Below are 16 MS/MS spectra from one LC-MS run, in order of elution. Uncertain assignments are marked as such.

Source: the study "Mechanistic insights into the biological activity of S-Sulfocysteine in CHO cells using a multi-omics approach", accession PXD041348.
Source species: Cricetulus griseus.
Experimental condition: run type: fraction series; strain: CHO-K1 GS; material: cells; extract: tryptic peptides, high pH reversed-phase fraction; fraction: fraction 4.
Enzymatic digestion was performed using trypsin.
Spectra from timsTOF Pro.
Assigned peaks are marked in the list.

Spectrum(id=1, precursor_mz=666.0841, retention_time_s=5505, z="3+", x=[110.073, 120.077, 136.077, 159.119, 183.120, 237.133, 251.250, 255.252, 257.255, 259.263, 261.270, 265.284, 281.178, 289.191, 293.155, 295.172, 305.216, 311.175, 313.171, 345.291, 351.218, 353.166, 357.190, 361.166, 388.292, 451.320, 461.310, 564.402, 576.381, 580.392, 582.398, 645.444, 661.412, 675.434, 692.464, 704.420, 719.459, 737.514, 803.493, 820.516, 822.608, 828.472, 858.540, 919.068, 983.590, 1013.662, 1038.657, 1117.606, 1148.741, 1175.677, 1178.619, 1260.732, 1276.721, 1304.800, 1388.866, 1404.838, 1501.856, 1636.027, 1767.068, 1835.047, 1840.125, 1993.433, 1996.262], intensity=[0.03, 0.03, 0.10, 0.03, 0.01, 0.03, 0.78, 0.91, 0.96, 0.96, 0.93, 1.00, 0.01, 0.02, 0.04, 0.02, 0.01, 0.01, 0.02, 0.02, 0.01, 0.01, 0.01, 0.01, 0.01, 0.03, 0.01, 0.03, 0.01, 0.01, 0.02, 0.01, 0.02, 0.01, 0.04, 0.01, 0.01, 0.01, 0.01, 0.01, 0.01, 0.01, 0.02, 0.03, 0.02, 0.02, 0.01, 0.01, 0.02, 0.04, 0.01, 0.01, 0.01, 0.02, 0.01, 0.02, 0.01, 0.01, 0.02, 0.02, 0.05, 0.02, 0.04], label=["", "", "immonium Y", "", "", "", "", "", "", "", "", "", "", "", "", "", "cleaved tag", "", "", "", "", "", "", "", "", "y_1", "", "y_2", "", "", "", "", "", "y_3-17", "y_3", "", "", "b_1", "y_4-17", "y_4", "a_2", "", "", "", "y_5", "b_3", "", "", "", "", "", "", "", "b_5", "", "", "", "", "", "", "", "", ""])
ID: [+304.2071]-K[+304.2071]LYYQQLK[+304.2071] (90%)
Molecular formula: C76[13C]21H157N15[15N]6O22

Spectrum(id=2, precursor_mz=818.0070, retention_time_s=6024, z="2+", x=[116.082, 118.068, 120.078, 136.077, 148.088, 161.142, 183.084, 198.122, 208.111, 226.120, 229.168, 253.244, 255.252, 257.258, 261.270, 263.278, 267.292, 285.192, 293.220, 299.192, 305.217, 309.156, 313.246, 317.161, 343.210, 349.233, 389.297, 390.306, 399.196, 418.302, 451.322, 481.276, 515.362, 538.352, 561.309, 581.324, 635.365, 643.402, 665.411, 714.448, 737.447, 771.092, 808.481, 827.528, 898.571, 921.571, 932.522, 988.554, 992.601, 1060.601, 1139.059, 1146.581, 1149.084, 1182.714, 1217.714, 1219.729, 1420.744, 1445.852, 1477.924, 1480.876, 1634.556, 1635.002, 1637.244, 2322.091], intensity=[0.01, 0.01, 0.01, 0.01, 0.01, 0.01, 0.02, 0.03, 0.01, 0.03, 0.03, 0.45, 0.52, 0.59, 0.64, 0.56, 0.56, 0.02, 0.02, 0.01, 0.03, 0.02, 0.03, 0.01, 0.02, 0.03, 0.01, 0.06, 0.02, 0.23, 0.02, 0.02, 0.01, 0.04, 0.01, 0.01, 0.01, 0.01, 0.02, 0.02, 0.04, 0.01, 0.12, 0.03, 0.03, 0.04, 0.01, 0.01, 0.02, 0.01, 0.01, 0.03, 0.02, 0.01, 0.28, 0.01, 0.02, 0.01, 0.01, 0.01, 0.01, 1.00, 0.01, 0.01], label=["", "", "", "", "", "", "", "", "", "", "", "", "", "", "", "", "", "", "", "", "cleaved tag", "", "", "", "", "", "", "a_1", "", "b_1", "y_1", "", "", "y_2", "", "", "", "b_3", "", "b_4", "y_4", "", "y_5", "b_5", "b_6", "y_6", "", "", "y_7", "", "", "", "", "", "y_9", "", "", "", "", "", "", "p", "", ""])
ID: [+304.2071]-IPQAIAQASK[+304.2071] (99%)
Molecular formula: C61[13C]14H129N15[15N]4O20; Source protein: NADH dehydrogenase [ubiquinone] 1 alpha subcomplex subunit 9, mitochondrial (Ndufa9, G3GUK6); Species: Cricetulus griseus

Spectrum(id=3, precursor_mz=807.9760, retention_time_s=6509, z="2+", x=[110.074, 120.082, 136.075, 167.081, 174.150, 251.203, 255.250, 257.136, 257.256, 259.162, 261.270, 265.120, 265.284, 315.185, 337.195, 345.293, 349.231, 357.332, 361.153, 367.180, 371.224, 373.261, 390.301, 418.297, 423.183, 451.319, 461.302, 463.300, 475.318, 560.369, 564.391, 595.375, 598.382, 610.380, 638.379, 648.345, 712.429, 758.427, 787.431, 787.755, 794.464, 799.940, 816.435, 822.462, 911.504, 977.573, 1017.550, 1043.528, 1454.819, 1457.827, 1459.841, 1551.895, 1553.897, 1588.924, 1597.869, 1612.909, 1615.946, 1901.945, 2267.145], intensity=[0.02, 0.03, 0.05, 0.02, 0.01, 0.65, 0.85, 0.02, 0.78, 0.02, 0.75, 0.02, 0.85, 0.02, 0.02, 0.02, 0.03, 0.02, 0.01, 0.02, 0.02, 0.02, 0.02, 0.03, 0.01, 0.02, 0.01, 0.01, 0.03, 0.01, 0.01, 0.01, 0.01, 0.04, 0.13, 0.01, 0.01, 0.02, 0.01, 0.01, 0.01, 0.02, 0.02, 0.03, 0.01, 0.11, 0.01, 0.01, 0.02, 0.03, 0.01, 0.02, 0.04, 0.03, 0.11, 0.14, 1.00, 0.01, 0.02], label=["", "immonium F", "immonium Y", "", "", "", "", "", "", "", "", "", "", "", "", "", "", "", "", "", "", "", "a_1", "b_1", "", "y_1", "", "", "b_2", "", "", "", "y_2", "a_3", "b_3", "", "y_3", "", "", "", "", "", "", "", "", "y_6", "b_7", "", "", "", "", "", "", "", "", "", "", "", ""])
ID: [+304.2071]-IGYPAPNFK[+304.2071] (90%)
Molecular formula: C65[13C]14H121N13[15N]4O18

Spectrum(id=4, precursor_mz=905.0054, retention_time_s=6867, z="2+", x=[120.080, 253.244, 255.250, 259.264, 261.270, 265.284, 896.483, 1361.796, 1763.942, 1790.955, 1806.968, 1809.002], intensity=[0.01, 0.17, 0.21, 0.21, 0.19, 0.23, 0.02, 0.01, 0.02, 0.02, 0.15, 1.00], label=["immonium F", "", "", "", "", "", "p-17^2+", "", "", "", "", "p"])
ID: [+304.2071]-SGFNFGTIETK[+304.2071] (60%)

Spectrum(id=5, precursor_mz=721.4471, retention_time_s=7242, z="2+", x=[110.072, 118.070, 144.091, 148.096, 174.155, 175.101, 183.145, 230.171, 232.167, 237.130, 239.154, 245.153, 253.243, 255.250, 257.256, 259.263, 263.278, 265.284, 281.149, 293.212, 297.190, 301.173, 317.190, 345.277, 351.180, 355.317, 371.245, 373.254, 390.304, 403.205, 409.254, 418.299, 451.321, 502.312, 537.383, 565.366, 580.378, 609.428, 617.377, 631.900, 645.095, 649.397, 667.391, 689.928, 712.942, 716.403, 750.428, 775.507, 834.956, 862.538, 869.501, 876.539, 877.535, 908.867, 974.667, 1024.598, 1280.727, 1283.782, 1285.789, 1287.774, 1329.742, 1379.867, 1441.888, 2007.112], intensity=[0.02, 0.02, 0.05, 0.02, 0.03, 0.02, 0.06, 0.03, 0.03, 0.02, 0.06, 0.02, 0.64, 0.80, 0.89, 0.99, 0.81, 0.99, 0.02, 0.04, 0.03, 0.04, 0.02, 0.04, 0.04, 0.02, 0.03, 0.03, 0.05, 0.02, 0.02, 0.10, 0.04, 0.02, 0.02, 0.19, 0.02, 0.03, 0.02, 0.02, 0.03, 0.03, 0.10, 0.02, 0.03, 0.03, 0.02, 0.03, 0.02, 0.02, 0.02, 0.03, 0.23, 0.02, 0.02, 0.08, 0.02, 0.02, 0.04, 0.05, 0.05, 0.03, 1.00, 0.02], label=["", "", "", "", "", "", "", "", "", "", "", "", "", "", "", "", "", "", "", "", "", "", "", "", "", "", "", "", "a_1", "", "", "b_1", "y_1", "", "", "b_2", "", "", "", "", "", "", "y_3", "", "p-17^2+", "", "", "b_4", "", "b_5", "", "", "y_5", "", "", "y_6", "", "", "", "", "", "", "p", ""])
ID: [+304.2071]-LFPLSEK[+304.2071] (90%)
Molecular formula: C56[13C]14H114N10[15N]4O17

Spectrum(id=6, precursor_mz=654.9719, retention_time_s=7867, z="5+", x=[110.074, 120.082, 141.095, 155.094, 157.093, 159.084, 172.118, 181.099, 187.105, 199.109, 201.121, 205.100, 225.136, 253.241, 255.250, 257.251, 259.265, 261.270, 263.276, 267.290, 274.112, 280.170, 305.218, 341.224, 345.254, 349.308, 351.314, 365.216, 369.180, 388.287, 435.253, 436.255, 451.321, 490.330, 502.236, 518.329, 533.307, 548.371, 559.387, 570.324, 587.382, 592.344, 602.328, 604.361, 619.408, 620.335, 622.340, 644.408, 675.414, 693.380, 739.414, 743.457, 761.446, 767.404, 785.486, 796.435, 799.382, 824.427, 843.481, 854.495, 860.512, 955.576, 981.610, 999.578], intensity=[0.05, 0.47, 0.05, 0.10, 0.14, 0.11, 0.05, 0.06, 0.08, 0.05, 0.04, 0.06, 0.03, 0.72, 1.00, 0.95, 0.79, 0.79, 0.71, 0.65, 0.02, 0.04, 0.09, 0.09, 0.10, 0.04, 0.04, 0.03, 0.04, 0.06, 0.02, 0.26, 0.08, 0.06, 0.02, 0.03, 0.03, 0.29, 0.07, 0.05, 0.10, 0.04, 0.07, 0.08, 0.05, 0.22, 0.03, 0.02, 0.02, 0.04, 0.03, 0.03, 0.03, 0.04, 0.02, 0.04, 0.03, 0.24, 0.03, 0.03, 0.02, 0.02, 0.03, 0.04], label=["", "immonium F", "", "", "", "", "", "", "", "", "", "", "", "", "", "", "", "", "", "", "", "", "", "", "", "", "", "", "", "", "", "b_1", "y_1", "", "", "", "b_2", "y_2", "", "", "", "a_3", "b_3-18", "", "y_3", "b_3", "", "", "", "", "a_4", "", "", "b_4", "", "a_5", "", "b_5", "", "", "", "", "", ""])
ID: [+304.2071]-MPSFGVSSPGK[+304.2071]PTVDASLDVAAPK[+304.2071] (90%)
Molecular formula: C128[13C]21H243N29[15N]6O43S; Source protein: Protein AHNAK2 isoform X2 (Ahnak2, A0A9J7FZR3); Species: Cricetulus griseus

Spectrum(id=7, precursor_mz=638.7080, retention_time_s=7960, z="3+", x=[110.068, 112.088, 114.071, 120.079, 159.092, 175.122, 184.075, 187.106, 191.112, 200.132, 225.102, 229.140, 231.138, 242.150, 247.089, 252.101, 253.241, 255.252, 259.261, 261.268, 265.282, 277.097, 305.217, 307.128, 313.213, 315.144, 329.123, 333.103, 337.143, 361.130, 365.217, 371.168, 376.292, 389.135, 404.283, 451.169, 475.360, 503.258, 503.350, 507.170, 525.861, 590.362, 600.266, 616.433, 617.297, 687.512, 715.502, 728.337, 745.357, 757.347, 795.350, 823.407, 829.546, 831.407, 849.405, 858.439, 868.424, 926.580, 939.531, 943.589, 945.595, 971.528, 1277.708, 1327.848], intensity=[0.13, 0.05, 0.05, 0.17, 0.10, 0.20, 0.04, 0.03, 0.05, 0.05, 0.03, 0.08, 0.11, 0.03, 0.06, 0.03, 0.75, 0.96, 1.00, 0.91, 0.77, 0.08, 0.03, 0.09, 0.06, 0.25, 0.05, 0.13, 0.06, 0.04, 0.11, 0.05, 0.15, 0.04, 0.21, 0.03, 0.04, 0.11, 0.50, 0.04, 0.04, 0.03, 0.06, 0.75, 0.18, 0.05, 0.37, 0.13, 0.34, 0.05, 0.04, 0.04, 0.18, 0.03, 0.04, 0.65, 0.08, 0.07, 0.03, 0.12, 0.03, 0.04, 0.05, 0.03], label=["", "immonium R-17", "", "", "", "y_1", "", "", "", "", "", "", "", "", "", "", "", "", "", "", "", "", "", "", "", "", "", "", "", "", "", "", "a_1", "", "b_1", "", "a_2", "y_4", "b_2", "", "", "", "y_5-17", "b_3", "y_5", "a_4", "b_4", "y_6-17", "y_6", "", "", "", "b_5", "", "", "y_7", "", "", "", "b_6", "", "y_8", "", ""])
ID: [+304.2071]-VVLVNNILQNAQER (99%)
Molecular formula: C77[13C]7H145N23[15N]2O25

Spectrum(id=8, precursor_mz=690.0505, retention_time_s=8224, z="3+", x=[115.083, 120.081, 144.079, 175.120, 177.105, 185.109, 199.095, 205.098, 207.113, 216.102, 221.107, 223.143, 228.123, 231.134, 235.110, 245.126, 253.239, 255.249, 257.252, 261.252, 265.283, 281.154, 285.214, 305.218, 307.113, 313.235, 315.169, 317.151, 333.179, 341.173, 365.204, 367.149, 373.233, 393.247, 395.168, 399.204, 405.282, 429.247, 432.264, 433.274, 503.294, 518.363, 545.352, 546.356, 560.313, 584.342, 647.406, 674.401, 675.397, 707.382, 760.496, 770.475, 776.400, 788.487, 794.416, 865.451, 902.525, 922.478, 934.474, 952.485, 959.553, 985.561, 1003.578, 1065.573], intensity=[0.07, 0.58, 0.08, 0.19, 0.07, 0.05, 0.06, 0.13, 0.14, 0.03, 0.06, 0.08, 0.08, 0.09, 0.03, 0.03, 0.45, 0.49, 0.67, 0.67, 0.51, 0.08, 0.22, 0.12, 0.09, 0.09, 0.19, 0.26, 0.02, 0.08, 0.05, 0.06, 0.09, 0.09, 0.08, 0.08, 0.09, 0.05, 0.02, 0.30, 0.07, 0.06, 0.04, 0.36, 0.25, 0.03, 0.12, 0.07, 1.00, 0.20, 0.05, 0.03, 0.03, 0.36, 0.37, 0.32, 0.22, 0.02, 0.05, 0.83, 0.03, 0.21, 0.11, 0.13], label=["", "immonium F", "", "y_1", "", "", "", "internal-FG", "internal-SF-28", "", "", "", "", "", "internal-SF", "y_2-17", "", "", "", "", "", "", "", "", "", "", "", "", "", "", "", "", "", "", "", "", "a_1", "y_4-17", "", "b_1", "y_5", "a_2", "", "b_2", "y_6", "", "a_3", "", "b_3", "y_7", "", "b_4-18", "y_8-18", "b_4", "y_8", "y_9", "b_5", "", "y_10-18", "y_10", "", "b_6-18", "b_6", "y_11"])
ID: [+304.2071]-QIEINTISASFGGLASR (99%)
Molecular formula: C84[13C]7H151N23[15N]2O29; Source protein: Glutathione synthetase (Gss, G3HAP7); Species: Cricetulus griseus

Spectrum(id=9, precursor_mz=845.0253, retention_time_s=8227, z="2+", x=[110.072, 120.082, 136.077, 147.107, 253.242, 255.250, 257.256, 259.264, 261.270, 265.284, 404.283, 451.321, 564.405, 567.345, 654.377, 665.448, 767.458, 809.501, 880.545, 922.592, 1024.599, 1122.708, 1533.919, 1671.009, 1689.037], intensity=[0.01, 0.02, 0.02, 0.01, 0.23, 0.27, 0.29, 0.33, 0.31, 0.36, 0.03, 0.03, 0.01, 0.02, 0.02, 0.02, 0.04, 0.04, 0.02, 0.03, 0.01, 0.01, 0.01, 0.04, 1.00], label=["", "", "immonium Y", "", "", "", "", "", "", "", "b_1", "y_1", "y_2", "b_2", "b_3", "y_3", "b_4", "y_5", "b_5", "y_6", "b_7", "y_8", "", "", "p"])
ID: [+304.2071]-VYSILGSTLK[+304.2071] (90%)
Molecular formula: C66[13C]14H135N13[15N]4O21

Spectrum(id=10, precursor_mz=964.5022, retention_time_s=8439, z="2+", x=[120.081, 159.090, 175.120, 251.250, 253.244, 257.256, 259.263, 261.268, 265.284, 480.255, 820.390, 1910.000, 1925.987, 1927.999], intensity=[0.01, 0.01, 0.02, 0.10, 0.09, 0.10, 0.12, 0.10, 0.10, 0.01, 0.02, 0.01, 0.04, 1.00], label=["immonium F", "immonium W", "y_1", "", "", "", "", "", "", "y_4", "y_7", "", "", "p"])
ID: [+304.2071]-LASFWAQPQDAFSR (60%)

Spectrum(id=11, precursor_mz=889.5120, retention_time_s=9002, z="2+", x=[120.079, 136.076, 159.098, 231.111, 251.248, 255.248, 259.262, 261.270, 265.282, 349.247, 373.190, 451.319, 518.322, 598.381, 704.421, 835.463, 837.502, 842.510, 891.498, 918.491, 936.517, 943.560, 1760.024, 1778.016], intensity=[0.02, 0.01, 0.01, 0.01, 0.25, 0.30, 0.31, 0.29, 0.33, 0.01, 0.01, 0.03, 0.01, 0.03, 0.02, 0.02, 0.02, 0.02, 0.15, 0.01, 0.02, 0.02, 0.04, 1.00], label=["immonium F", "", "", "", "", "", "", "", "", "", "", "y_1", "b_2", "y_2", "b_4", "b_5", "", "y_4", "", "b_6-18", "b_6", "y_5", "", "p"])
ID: [+304.2071]-NVSVMTMIFK[+304.2071] (90%)
Molecular formula: C68[13C]14H138N14[15N]4O20S2

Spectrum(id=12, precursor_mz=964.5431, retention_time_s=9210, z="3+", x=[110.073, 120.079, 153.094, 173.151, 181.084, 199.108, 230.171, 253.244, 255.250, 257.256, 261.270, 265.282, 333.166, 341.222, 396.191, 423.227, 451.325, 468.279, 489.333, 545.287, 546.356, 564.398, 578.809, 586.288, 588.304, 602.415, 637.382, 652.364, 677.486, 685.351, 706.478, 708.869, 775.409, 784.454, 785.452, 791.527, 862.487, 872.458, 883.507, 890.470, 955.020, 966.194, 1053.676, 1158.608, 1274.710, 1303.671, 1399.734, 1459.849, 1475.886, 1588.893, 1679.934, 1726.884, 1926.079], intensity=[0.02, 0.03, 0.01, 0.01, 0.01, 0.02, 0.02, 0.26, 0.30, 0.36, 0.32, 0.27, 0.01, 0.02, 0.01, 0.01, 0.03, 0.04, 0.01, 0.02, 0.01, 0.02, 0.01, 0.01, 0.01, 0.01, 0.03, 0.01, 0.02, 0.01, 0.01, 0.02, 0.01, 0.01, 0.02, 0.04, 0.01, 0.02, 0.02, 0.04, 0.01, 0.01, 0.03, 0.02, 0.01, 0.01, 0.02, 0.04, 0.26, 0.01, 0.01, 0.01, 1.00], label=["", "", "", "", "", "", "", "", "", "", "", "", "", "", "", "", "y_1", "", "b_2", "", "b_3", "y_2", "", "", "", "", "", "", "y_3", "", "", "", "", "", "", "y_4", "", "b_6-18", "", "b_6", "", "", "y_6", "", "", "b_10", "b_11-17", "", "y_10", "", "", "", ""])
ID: [+304.2071]-ALGPSC[+57.0215]PTSQLPPEVYVNLIK[+304.2071] (90%)
Molecular formula: C119[13C]14H217N27[15N]4O37S
Probable second peptide in the scan: [+304.2071]-YPSPFFVFGEK[+304.2071], 2+, precursor 963.53. Ions: y_3 637.38, b_3 652.36, y_4 784.45, y_8 1274.71

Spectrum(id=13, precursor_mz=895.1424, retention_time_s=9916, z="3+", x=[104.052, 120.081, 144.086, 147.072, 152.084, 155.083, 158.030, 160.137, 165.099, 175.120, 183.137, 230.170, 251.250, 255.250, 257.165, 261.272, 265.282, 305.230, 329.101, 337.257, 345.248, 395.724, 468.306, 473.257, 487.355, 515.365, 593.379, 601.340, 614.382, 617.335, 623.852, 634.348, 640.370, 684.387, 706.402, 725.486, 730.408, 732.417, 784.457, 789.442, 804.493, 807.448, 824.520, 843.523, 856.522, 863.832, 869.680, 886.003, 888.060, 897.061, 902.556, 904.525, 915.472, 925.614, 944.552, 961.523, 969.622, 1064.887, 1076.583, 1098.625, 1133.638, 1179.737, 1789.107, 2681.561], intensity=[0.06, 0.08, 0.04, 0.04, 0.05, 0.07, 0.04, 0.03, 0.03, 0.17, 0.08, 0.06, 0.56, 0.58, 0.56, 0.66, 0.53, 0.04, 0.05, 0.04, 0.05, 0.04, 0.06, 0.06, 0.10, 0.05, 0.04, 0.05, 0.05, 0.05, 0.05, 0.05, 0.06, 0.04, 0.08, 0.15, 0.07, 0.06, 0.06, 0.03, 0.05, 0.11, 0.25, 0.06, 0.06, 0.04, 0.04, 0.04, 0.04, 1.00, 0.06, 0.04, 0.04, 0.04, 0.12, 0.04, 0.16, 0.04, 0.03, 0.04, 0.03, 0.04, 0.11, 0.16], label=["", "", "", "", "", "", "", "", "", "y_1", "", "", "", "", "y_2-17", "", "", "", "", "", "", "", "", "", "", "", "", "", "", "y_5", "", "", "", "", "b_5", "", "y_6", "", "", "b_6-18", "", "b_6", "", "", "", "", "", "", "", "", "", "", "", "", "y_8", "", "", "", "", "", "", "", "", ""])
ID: [+304.2071]-ATSAATLSC[+57.0215]LGEC[+57.0215]LTLLQQSVR (90%)
Molecular formula: C106[13C]7H196N30[15N]2O38S2

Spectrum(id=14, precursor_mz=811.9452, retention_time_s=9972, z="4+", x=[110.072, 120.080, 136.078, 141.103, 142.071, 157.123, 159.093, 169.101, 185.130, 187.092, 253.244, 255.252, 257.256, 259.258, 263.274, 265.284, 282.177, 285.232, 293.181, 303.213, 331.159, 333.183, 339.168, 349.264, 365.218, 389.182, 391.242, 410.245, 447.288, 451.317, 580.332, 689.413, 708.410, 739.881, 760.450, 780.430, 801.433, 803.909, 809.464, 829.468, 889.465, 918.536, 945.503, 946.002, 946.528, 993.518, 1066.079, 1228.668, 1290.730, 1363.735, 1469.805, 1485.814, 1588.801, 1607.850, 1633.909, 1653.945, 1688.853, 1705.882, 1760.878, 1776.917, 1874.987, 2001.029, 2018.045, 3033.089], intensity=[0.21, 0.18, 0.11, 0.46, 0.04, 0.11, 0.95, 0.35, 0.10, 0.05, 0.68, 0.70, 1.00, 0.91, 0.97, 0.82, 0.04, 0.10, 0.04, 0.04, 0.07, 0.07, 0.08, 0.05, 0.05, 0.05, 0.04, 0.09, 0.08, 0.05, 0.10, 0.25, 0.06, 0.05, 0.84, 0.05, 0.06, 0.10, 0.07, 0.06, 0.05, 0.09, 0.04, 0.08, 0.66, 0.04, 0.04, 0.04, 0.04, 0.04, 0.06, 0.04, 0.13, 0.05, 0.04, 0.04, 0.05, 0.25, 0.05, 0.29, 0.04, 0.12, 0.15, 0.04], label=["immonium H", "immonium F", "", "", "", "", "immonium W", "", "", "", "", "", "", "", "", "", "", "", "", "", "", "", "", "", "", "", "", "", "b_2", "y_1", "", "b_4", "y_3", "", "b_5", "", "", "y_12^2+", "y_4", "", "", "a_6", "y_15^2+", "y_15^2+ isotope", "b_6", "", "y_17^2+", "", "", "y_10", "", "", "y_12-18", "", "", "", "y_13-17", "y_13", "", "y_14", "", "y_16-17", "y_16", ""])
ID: [+304.2071]-AALEAWPALQIAVENGFGGVHTQEK[+304.2071] (99%)
Molecular formula: C135[13C]14H232N34[15N]4O42

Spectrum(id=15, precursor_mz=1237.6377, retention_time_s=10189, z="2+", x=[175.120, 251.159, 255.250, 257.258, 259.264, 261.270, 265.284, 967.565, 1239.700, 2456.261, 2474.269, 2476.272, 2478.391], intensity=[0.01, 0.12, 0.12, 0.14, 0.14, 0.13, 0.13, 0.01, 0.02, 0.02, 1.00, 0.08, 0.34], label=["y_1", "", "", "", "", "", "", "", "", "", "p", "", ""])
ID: [+304.2071]-TQGNVFATDAILATLMSC[+57.0215]TR (60%)

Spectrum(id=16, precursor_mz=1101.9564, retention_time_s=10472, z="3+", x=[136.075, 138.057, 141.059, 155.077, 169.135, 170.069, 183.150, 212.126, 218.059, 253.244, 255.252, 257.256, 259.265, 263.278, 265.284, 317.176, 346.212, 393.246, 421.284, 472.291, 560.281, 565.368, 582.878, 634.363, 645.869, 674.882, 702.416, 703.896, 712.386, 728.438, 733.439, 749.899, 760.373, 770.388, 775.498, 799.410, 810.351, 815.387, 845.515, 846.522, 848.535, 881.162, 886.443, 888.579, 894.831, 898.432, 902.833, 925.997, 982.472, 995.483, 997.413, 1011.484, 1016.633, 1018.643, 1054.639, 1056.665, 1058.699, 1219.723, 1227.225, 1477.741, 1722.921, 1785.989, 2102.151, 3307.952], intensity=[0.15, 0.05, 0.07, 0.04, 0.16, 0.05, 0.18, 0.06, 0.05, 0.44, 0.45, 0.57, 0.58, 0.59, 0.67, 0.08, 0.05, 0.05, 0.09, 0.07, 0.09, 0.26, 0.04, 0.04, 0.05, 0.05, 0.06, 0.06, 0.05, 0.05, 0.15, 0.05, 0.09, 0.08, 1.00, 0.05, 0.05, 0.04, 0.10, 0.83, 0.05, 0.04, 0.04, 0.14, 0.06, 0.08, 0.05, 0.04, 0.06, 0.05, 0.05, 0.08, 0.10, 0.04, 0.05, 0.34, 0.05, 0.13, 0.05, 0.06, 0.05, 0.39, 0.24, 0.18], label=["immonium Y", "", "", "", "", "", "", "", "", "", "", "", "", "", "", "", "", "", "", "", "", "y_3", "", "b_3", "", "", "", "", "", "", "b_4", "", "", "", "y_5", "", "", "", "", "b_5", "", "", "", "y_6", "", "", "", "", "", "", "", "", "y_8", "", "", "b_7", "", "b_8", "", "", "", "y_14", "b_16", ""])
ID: [+304.2071]-ESLVLPIYEGIPVLNC[+57.0215]WGALPLGGK[+304.2071] (90%)
Molecular formula: C142[13C]14H249N31[15N]4O40S